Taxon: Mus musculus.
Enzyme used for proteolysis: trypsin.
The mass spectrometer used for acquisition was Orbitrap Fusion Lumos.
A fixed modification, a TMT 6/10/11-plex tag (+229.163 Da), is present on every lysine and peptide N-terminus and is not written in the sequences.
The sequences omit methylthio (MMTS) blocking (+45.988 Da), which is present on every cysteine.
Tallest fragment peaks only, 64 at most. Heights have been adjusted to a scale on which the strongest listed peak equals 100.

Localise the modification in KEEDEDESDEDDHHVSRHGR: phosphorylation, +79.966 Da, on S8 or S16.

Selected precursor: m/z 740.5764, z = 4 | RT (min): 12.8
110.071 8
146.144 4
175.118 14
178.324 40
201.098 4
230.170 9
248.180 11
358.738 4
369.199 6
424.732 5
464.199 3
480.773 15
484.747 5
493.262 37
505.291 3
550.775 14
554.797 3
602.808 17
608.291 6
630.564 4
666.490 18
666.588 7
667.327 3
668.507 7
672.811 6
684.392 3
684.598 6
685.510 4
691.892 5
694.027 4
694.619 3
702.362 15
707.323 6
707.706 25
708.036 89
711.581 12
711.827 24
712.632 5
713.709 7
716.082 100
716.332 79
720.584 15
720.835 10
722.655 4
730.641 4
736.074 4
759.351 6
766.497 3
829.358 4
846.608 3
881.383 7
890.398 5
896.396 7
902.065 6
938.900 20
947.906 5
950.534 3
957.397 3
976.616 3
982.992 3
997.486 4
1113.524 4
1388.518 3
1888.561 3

Modified at S8: KEEDEDES(ph)DEDDHHVSRHGR. The observation of y8++ at 493.262, y9++ at 550.775 and y11++ at 672.811 is consistent with S8 and inconsistent with S16.

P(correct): 99%
Peak assignments:
  175.118 y1
  369.199 y3
  424.732 y7++
  493.262 y8++
  550.775 y9++
  608.291 y10++
  672.811 y11++
  358.738 b2++
  480.773 b4++
  602.808 b6++
  667.327 b7++
  484.747 y8-NH3++
  829.358 y14-H3PO4++
  759.351 b9-H3PO4++
  881.383 b11-H3PO4++
  938.900 b12-H3PO4++
  716.082 precursor-H3PO4++++
  736.074 precursor-H2O++++
  110.071 immonium H
  230.170 cleaved tag
  716.332 precursor-H3PO4++++ M+1